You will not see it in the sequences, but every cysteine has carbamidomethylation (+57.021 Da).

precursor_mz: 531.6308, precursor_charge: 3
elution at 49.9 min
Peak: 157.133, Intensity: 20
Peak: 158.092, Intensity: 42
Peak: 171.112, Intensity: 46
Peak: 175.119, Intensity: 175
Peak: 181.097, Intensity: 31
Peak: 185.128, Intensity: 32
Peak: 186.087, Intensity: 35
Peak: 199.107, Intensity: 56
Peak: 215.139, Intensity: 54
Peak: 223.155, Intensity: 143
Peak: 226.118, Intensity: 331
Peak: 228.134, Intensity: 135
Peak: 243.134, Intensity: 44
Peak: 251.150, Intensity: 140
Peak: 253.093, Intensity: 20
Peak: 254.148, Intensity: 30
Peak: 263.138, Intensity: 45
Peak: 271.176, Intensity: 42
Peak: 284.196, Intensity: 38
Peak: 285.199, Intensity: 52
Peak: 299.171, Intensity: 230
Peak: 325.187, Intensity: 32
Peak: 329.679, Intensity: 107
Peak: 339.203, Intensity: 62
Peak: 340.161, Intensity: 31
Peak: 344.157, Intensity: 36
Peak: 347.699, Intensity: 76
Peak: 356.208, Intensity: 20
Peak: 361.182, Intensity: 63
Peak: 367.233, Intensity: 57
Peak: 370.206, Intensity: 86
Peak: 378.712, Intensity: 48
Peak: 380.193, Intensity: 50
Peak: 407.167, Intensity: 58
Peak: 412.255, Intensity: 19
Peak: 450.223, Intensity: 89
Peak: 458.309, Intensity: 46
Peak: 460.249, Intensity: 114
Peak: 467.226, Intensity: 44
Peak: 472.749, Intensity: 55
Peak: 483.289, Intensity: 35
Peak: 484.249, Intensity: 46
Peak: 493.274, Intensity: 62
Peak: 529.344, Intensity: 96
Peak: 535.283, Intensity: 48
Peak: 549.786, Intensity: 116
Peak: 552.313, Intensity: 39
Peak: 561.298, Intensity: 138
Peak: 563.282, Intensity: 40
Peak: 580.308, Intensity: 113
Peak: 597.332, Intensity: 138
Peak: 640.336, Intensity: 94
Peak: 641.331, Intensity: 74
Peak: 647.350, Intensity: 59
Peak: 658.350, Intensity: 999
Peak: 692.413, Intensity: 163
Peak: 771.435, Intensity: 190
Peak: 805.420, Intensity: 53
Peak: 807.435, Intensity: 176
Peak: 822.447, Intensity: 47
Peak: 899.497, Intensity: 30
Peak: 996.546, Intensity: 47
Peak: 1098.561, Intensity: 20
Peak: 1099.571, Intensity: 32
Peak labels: y1 175.119 | y3 361.182 | y3++ 181.097 | y4 460.249 | y5 561.298 | y6 658.350 | y6++ 329.679 | y7 771.435 | y8 899.497 | y9 996.546 | b2 228.134 | b3 299.171 | b4 412.255 | b5 483.289 | b6 597.332 | b8 822.447 | y1-NH3 158.092 | y3-NH3 344.157 | y6-H2O 640.336 | y6-NH3 641.331 | b6-NH3 580.308 | b8-NH3 805.420 | a3 271.176 | internal-AI-CO 157.133 | internal-PT-CO 171.112 | internal-AI 185.128 | internal-NA 186.087 | internal-PT 199.107 | internal-PQ 226.118 | internal-PQL 339.203 | internal-NPQ 340.161 | internal-NAIA 370.206
Rank 1: INAIANPQLPTVGER, 99%
Theoretical neutral mass: 1591.8682 Da; Precursor error: +1.5 ppm; Share of listed intensity explained: 64%; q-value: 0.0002; Protein: Polyribonucleotide nucleotidyltransferase (pnp, P9WI57); Residues: 654-668; Observed mass: 1591.871 Da; Stretches of unproven order: I1-N2, G13-E14

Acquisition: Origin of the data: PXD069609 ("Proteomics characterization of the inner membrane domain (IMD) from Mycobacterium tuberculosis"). Sample organism: Mycobacterium tuberculosis TBR27. Recorded for this sample: material: inner membrane domain fraction; medium: Middlebrook 7H9 with OADC. Proteins were cut into peptides with trypsin. Run on Q Exactive.